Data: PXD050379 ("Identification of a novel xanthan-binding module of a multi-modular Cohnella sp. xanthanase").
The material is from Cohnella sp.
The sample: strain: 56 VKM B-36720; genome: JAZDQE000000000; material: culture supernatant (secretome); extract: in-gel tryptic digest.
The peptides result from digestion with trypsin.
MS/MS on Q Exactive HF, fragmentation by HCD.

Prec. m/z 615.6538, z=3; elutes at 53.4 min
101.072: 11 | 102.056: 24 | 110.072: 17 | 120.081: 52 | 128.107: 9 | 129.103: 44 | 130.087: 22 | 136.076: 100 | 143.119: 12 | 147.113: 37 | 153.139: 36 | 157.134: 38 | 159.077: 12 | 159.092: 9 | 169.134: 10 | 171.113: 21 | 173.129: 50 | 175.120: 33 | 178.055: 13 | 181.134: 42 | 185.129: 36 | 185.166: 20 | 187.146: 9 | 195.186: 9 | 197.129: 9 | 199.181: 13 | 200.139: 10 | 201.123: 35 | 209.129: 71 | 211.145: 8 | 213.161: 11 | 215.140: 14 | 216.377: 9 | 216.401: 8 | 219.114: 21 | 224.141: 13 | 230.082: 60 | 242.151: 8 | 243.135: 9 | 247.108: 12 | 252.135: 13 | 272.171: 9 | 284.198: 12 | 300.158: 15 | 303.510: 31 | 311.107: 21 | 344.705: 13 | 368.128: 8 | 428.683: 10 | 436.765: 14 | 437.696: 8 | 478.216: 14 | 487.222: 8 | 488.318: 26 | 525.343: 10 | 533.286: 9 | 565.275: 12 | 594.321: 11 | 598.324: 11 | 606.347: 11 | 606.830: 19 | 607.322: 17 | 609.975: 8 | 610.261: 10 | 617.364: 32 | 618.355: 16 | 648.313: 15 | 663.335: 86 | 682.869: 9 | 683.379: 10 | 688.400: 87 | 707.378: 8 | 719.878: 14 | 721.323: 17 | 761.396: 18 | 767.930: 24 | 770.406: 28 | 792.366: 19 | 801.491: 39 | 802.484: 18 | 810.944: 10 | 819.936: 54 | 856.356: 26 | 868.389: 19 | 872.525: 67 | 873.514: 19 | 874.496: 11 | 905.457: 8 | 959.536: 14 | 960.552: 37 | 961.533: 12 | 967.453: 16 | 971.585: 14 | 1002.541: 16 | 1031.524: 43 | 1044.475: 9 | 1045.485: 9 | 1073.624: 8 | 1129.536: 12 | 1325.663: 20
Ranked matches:
* YM(+15.99)GIEYTVAIAEAAAKK (99%)
PTMs: oxidation on M2; Formula: C83H133N19O26S; Calculated monoisotopic mass: 1843.9390 Da; Precursor mass error: +0.3 ppm; Cleavages seen: 11 of 16; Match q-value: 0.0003; Source protein: Class II fructose-1,6-bisphosphate aldolase (fba, A0ABT6TRJ3); Observed mass: 1843.940 Da; Stretches of unproven order: Y1-M2, Y6-T7, A13-K16
Explained peaks:
imm Y: 136.076
y7: 688.400
y9: 872.525
y1-H2O: 129.103
y8: 801.491
y1: 147.113
y6: 617.364
b7-H2O: 856.356
y5: 488.318
y15++: 767.930
imm E: 102.056
y1-NH3: 130.087
b2: 311.107
y12++: 618.355
internal GIE: 300.158
y10: 971.585
y9++: 436.765
y7++: 344.705
b2-CH4SO: 247.108
internal VAI: 284.198
prec-CH4SO+++: 594.321
b5: 610.261
y13++: 682.869
b9 isotope: 1045.485
b9: 1044.475
prec-NH3+++: 609.975
b3: 368.128